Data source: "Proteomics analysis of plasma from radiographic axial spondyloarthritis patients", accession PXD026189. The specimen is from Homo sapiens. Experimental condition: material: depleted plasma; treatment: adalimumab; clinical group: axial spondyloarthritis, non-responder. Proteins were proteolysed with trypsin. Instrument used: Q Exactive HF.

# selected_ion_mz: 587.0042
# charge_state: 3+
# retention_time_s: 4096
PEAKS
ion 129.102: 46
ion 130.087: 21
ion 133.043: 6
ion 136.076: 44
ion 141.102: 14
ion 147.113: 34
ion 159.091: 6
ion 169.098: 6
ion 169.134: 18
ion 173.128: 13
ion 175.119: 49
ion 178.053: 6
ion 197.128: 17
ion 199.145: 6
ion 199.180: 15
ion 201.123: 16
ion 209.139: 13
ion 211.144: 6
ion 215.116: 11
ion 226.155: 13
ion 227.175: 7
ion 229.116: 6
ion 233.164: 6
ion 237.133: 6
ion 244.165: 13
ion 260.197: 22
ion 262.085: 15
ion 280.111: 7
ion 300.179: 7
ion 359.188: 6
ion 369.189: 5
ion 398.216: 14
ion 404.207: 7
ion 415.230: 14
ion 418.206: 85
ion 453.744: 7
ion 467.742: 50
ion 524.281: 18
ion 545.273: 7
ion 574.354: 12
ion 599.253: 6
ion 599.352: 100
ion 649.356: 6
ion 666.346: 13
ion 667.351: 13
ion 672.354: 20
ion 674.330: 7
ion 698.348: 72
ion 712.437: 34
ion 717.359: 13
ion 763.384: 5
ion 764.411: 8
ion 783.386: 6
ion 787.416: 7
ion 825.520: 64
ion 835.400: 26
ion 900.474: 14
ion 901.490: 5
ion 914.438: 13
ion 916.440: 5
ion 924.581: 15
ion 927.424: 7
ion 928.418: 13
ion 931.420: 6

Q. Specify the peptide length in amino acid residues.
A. Residue count: 15.

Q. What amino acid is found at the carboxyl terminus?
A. Arginine, written R.

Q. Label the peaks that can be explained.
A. y1 +R = 175.12; y5 = 599.35; y5++ = 300.18; y6 +L = 712.44; y7 +L = 825.52; y8 +V = 924.58; b3 +RPD = 369.19; b6 +SLQ(+0.98) = 698.35; b7 +H = 835.40; b7++ = 418.21; b8++ +V = 467.74; b9++ +L = 524.28; b2-NH3 = 237.13; internal PV-CO = 169.13; internal SL-CO = 173.13; internal PV = 197.13; internal LL-CO = 199.18; internal SL = 201.12; internal LP = 211.14; internal LL = 227.18

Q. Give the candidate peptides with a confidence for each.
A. RPDSLQ(+0.98)HVLLPVLDR (95%)

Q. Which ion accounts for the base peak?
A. mz=599.352; ion=y5; description=the last 5 residues (PVLDR), charge 1+

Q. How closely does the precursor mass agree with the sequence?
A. Error in ppm: +6.8 (calculated m/z 587.0002).

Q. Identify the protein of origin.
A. Complement factor D (CFD, P00746), residues 162 to 176.